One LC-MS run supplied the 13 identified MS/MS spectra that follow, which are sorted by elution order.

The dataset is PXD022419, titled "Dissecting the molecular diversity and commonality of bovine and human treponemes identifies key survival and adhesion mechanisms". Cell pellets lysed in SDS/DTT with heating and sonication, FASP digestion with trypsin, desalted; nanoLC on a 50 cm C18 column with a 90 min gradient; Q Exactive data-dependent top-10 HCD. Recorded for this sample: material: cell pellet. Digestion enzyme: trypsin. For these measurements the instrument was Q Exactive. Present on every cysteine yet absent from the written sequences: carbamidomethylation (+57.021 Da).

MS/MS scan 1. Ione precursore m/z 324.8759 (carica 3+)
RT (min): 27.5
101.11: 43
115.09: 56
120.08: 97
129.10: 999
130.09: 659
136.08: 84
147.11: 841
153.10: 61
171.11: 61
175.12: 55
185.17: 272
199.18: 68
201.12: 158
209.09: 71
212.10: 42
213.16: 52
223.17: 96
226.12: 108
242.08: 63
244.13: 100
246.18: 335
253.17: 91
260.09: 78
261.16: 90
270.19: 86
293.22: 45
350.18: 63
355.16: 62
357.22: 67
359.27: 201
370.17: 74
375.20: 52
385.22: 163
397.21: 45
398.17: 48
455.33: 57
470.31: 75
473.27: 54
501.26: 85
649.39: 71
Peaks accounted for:
ion	m/z
imm K	101.11
y1-H2O	129.10
y1-NH3	130.09
y1	147.11
int(DGS-H2O)	242.08
y2	246.18
int(DGS)	260.09
y3	359.27
b4-NH3	397.21
b5	501.26
Shortlist:
#1 IKDGSLLVK (almost certain)
Modifications: none
Monoisotopic mass: 971.6015 Da
Error: +4.5 ppm
Share of listed intensity explained: 57%
Cleavages seen: 4 of 8
Order not fixed by the main ion series: I1-S5

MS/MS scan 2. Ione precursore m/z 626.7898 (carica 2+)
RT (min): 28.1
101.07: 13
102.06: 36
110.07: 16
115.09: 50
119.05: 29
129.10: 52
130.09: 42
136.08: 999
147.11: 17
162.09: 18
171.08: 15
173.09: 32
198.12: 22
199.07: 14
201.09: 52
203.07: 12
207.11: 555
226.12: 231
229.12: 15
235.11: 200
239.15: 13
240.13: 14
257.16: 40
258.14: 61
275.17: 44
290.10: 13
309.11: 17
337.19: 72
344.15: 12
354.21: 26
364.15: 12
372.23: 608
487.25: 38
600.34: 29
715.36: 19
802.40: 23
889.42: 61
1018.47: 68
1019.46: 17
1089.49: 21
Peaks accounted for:
ion	m/z
imm Q	101.07
imm E	102.06
y1-H2O	129.10
y1-NH3	130.09
imm Y	136.08
y1	147.11
int(AE-CO)	173.09
int(PQ-CO)	198.12
int(AE)	201.09
int(SD)	203.07
a2	207.11
int(PQ)	226.12
int(DL)	229.12
b2	235.11
y2-H2O	257.16
y2-NH3	258.14
y2	275.17
int(SSD)	290.10
y3-H2O	354.21
b3	364.15
y3	372.23
y4	487.25
y5	600.34
y6	715.36
y7	802.40
y8	889.42
y9	1018.47
Shortlist:
#1 YAESSDLDPQK (almost certain)
Modifications: none
Monoisotopic mass: 1251.5619 Da
Error: +2.5 ppm
Share of listed intensity explained: 91%
Cleavages seen: 9 of 10
Order not fixed by the main ion series: Y1-A2

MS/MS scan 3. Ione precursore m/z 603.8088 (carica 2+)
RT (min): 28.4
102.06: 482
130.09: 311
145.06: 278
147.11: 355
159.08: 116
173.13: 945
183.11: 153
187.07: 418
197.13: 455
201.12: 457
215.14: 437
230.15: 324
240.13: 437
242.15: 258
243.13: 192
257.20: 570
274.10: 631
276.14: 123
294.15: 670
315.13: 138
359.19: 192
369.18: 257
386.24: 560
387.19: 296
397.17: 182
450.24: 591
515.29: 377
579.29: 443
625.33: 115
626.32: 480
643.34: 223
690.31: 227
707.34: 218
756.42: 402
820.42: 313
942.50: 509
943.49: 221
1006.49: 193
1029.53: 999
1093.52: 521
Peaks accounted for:
ion	m/z
imm E	102.06
y1-NH3	130.09
int(SG)	145.06
y1	147.11
int(GE-CO)	159.08
a2	173.13
b2-H2O	183.11
int(GE)	187.07
b2	201.12
int(EL-CO)	215.14
a3	230.15
b3-H2O	240.13
int(LQ)	242.15
int(EL)	243.13
int(SGE)	274.10
y2-H2O	276.14
y2	294.15
int(QEG)	315.13
a4	359.19
b4-H2O	369.18
y4-CH4SO	386.24
b4	387.19
y4	450.24
y5	579.29
y6-CH4SO	643.34
y6-NH3	690.31
y6	707.34
y7-CH4SO	756.42
y7	820.42
y9-CH4SO	942.50
y9	1006.49
y10-CH4SO	1029.53
y10	1093.52
Shortlist:
#1 ISGELQEGVM(ox)K (almost certain)
Modifications: oxidation on M10
Monoisotopic mass: 1205.5962 Da
Error: +5.7 ppm
Share of listed intensity explained: 84%
Cleavages seen: 8 of 10
Order not fixed by the main ion series: G3-E4, G8-V9

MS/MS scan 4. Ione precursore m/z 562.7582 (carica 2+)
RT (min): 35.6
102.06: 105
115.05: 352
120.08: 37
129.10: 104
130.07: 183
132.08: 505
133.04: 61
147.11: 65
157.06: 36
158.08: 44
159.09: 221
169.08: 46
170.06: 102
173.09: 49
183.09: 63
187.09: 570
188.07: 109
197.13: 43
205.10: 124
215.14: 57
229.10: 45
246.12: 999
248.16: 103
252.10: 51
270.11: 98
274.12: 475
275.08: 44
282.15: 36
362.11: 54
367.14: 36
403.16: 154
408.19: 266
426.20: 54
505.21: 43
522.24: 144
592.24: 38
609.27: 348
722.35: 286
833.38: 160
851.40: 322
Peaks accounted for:
ion	m/z
imm E	102.06
y1-H2O	129.10
imm C(cam)	133.04
y1	147.11
imm W	159.09
a2	246.12
y2	248.16
b2	274.12
int(NC)	275.08
int(SNC)	362.11
b3	403.16
y3	408.19
y7++	426.20
y4-NH3	505.21
y4	522.24
y5-NH3	592.24
y5	609.27
y6	722.35
y7-H2O	833.38
y7	851.40
Shortlist:
#1 SWELSNCTK (almost certain)
Modifications: only the fixed ones
Monoisotopic mass: 1123.4968 Da
Error: +4.5 ppm
Share of listed intensity explained: 61%
Cleavages seen: 7 of 8
Order not fixed by the main ion series: S1-W2

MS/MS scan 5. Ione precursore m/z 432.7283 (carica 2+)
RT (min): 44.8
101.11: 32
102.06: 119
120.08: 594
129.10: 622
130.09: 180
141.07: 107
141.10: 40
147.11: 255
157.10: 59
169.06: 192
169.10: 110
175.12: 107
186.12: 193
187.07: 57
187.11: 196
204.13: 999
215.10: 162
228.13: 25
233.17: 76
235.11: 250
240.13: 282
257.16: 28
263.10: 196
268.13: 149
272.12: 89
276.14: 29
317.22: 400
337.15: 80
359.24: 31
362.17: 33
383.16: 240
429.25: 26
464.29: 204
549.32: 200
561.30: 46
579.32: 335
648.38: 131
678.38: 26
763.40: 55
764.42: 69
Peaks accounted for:
ion	m/z
imm K	101.11
a1	102.06
imm F	120.08
y1-H2O	129.10
y1-NH3	130.09
y1	147.11
int(GV)	157.10
b2-H2O	169.06
y2-H2O	186.12
b2	187.07
y2-NH3	187.11
y2	204.13
int(VD)	215.10
int(DF-CO)	235.11
int(DF)	263.10
b3-H2O	268.13
int(GVD)	272.12
y3	317.22
int(VDF)	362.17
b4-H2O	383.16
y4	464.29
y5-H2O	561.30
y5	579.32
y6	678.38
Shortlist:
#1 EGVDFLGK (almost certain)
Modifications: none
Monoisotopic mass: 863.4389 Da
Error: +3.7 ppm
Share of listed intensity explained: 80%
Cleavages seen: 6 of 7
Order not fixed by the main ion series: E1-G2

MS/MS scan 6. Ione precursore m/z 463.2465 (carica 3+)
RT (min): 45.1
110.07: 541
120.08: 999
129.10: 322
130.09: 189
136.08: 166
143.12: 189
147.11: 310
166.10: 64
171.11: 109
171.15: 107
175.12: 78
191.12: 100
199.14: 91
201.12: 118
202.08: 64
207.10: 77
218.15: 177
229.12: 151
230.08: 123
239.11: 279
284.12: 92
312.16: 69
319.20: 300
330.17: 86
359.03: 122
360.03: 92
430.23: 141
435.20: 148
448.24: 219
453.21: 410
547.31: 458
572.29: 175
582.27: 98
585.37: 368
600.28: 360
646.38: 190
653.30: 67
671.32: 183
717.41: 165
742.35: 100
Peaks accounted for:
ion	m/z
imm H	110.07
imm F	120.08
y1-H2O	129.10
y1-NH3	130.09
int(AV-CO)	143.12
y1	147.11
int(AV)	171.11
int(VV-CO)	171.15
int(VV)	199.14
y2-NH3	201.12
y2	218.15
int(VE)	229.12
b2	239.11
int(VET-H2O)	312.16
y3	319.20
int(VET)	330.17
y4-H2O	430.23
b4-H2O	435.20
y4	448.24
b4	453.21
y5	547.31
a5	572.29
b5-H2O	582.27
b5	600.28
y6	646.38
b6-H2O	653.30
b6	671.32
y7	717.41
b7	742.35
Shortlist:
#1 HTVDFAAVVETAK (almost certain)
Modifications: none
Monoisotopic mass: 1386.7143 Da
Error: +2.4 ppm
Share of listed intensity explained: 83%
Cleavages seen: 10 of 12
Order not fixed by the main ion series: H1-T2, V3-D4

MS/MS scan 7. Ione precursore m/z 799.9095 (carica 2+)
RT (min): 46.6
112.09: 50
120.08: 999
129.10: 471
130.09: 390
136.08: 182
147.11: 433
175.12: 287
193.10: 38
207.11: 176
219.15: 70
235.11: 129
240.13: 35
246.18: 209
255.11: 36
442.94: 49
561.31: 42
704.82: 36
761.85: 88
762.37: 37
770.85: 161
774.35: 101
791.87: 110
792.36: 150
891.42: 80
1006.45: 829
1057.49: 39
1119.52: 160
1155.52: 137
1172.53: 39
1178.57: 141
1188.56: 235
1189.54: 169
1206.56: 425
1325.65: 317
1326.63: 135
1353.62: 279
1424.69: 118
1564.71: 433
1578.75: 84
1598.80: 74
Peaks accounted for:
ion	m/z
imm R-NH3	112.09
imm F	120.08
y1-H2O	129.10
y1-NH3	130.09
imm Y	136.08
y1	147.11
a2	207.11
b2	235.11
y2	246.18
b6	762.37
b7	891.42
b8	1006.45
b9	1119.52
a10	1178.57
b10-H2O	1188.56
b10-NH3	1189.54
b10	1206.56
b11	1353.62
p	1598.80
Shortlist:
#1 AYLREEEDLSFVK (almost certain)
Modifications: none
Monoisotopic mass: 1597.7988 Da
Error: +3.5 ppm
Share of listed intensity explained: 69%
Cleavages seen: 8 of 12
Order not fixed by the main ion series: A1-Y2, L3-E6

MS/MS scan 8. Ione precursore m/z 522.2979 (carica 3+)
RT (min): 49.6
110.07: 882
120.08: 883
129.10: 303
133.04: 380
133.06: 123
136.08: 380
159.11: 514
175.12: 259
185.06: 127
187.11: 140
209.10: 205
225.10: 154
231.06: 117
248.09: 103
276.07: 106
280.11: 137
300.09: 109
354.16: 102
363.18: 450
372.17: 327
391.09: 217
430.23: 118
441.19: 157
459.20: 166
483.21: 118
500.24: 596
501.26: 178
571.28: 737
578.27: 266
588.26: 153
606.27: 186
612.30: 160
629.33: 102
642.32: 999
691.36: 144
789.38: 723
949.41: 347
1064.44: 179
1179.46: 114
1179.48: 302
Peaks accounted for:
ion	m/z
imm F	120.08
y1-H2O	129.10
imm Y	136.08
y3++	187.11
y4	430.23
y5	501.26
y6-NH3	612.30
y6	629.33
Shortlist:
#1 AKYVLFTIQAGPEK (highly likely)
Modifications: none
Monoisotopic mass: 1563.8661 Da
Error: +3.7 ppm
Share of listed intensity explained: 19%
Cleavages seen: 4 of 13
Order not fixed by the main ion series: A1-I8, P12-K14
Probably mixed in: YAHSFLSVDDCFAAHGMR, charge 4, m/z 521.74; its peaks: y1 175.12, y3 363.18, b3 372.17, b4 459.20, y4 500.24, y5 571.28, b5 606.27, y6 642.32, y7 789.38, y8 949.41, y9 1064.44

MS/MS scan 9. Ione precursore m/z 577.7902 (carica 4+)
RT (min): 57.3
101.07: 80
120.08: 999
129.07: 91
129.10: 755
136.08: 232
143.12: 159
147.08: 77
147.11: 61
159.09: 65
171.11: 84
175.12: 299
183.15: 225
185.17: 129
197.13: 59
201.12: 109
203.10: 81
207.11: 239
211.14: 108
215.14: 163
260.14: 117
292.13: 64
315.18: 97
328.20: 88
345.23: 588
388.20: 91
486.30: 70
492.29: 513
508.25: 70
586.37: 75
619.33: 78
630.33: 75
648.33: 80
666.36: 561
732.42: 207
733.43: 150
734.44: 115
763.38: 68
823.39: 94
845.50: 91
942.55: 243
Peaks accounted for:
ion	m/z
imm Q	101.07
imm F	120.08
imm Y	136.08
int(GL-CO)	143.12
int(GL)	171.11
y1	175.12
int(IS)	201.12
b2	260.14
int(SFG)	292.13
y3-NH3	328.20
y3	345.23
b3	388.20
y4	492.29
y6	666.36
Shortlist:
#1 MKQEYSDFKDISGLSSFGIR (highly likely)
Modifications: none
Monoisotopic mass: 2307.1205 Da
Error: +4.8 ppm
Share of listed intensity explained: 53%
Cleavages seen: 6 of 19
Order not fixed by the main ion series: M1-K2, E4-L14, G18-I19

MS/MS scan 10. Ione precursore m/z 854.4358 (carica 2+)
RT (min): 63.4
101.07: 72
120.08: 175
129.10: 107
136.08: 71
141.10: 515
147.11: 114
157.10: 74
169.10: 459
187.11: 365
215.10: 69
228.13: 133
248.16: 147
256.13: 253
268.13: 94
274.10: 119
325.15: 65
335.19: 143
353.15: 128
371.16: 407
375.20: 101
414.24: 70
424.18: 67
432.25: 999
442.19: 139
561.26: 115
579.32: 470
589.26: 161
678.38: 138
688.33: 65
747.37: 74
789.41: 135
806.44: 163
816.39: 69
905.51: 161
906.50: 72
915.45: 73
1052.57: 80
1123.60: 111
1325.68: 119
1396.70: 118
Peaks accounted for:
ion	m/z
imm Q	101.07
imm F	120.08
y1-H2O	129.10
int(PA-CO)	141.10
y1	147.11
int(PA)	169.10
a2	187.11
b2	215.10
int(VQ)	228.13
y2	248.16
int(PAS)	256.13
int(ASD)	274.10
y3	335.19
int(PASD)	371.16
int(FVQ)	375.20
y4	432.25
int(PASDA)	442.19
y5	579.32
int(PASDAF)	589.26
y6	678.38
y7-NH3	789.41
y7	806.44
y8	905.51
y9	1052.57
y10	1123.60
y12	1325.68
y13	1396.70
Shortlist:
#1 DVPASDAFVQVFPSTK (almost certain)
Modifications: none
Monoisotopic mass: 1706.8516 Da
Error: +3.2 ppm
Share of listed intensity explained: 85%
Cleavages seen: 13 of 15
Order not fixed by the main ion series: D1-V2, S5-D6

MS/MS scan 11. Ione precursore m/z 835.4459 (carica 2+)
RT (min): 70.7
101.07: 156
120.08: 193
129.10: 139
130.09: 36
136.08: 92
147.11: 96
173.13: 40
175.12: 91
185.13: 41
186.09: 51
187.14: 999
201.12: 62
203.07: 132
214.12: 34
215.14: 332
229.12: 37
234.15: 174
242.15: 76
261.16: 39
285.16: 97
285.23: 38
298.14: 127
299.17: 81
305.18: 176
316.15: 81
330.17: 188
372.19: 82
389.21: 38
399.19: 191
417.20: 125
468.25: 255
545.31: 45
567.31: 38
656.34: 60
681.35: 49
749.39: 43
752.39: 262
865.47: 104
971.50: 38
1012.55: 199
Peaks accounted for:
ion	m/z
imm Q	101.07
imm F	120.08
y1-H2O	129.10
y1-NH3	130.09
imm Y	136.08
y1	147.11
int(SL-CO)	173.13
int(LA)	185.13
int(AN)	186.09
a2	187.14
int(SL)	201.12
int(DS)	203.07
int(NV)	214.12
b2	215.14
int(LD)	229.12
y2	234.15
int(LQ)	242.15
int(FL)	261.16
int(ANV)	285.16
int(LDS-H2O)	298.14
int(LAN)	299.17
y3	305.18
int(LDS)	316.15
b3	330.17
b4-H2O	399.19
b4	417.20
y4	468.25
y5	567.31
y6	681.35
y7	752.39
y8	865.47
y9	1012.55
Shortlist:
#1 TLDSLQFLANVYASK (almost certain)
Modifications: none
Monoisotopic mass: 1668.8723 Da
Error: +3.0 ppm
Share of listed intensity explained: 92%
Cleavages seen: 12 of 14
Order not fixed by the main ion series: T1-L2, L5-Q6

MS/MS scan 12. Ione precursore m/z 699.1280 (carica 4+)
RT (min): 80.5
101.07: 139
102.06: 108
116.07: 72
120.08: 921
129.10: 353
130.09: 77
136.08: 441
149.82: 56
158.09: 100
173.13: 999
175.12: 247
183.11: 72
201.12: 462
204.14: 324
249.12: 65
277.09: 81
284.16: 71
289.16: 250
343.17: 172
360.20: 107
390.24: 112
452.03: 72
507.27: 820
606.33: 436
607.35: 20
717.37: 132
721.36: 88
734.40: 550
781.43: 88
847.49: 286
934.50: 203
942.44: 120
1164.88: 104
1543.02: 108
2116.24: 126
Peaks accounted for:
ion	m/z
imm Q	101.07
imm E	102.06
imm F	120.08
y1-NH3	158.09
a2	173.13
y1	175.12
b2-H2O	183.11
b2	201.12
y3	289.16
y4-NH3	343.17
y4	360.20
y5	507.27
y6	606.33
y14++	717.37
y7	734.40
y8	847.49
y9	934.50
Shortlist:
#1 TVFGTSLAEVNKLDGDIVSLQVFAGGR (highly likely)
Modifications: none
Monoisotopic mass: 2792.4709 Da
Error: +4.3 ppm
Share of listed intensity explained: 72%
Cleavages seen: 10 of 26
Order not fixed by the main ion series: T1-V2, F3-L13, D14-V18

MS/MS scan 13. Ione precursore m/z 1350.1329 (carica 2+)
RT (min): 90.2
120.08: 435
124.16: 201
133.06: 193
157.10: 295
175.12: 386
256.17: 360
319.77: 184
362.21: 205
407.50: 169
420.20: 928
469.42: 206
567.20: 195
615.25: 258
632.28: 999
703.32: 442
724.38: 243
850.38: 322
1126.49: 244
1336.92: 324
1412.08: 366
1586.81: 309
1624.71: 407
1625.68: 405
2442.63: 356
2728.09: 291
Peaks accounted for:
ion	m/z
imm F	120.08
b2	157.10
y1	175.12
b3	256.17
y3	420.20
y5-NH3	615.25
y5	632.28
y6	703.32
y7	850.38
Shortlist:
#1 GVVFSDDGSIVSYVNYFFAPDMNR (highly likely)
Modifications: none
Monoisotopic mass: 2698.2374 Da
Error: +5.1 ppm
Share of listed intensity explained: 51%
Cleavages seen: 7 of 23
Order not fixed by the main ion series: G1-V2, F4-F17, P20-D21, M22-N23